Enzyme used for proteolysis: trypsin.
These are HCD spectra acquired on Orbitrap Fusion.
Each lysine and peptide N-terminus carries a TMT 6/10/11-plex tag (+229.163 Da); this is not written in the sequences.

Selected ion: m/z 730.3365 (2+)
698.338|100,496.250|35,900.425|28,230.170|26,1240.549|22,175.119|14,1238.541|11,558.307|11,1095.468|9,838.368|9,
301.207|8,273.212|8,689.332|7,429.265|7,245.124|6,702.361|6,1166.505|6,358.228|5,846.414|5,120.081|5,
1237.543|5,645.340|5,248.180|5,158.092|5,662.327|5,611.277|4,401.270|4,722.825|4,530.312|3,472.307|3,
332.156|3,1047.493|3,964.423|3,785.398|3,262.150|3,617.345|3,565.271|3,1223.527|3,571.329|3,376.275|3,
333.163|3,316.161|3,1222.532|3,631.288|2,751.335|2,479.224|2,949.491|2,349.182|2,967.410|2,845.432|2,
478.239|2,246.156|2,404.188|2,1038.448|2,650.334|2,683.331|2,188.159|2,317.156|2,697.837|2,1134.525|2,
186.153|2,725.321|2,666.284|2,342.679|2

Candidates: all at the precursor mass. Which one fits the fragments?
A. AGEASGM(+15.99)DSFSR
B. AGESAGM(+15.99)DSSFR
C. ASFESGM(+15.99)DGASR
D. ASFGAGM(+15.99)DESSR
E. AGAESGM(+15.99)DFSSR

Option E.

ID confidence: high, 99%
Ions assigned: y1 175.119 | y2 262.150 | y3 349.182 | y4 496.250 | y5 611.277 | b1 301.207 | b2 358.228 | b3 429.265 | b4 558.307 | b5 645.340 | b6 702.361 | b8 964.423 | y1-17 158.092 | y2-17 245.124 | y3-17 332.156 | y4-18 478.239 | y4-17 479.224 | y7-64 751.335 | y8-64 838.368 | y9-64 967.410 | y10-64 1038.448 | y11-64 1095.468 | b7-64 785.398 | b8-64 900.425 | b9-64 1047.493 | b10-64 1134.525 | a1 273.212 | a3 401.270 | a4 530.312 | a5 617.345 | precursor-64^2+ 698.338 | Imm-F 120.081 | cleaved tag 230.170